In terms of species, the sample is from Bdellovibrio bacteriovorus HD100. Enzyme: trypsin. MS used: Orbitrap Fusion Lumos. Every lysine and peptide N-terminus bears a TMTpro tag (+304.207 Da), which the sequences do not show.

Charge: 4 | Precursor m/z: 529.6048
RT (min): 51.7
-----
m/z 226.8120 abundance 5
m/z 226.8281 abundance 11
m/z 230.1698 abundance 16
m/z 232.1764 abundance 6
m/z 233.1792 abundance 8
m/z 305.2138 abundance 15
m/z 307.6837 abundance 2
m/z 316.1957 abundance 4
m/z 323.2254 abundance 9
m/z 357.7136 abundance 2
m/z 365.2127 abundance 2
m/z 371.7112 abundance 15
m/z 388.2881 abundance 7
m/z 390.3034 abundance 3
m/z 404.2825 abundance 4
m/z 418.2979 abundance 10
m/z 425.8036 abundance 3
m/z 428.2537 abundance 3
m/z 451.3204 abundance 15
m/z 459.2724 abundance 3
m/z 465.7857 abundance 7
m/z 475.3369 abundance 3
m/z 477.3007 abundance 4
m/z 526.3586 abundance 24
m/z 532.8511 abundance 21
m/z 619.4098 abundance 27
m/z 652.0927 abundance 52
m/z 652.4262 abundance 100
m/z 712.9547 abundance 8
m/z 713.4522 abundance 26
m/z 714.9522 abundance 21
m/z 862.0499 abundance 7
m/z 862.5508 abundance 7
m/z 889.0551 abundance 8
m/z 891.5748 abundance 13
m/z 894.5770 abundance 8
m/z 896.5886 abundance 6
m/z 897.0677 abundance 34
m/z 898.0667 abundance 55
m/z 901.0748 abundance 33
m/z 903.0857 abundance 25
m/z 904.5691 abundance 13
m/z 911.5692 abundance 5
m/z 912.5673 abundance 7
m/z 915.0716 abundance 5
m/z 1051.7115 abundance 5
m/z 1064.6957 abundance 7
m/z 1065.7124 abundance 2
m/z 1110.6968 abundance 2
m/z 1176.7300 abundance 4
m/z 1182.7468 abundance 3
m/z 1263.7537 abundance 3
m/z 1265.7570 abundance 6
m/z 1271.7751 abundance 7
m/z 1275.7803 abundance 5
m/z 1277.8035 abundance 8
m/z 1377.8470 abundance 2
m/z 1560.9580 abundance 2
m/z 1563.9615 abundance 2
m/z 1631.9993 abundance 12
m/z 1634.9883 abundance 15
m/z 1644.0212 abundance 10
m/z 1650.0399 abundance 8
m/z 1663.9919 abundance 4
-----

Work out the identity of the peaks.
451.3204 -> y1 +K, 619.4098 -> y3 +PA, 1051.7115 -> y4 +K, 526.3586 -> y4^2, 418.2979 -> b1 +I, 425.8036 -> b2^2 +K, 475.3369 -> b3^2 +V, 1064.6957 -> b4 +D, 532.8511 -> b4^2, 390.3034 -> a1, 305.2138 -> tag ion

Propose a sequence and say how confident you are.
IKVDKPAK
Match confidence: confident, 99%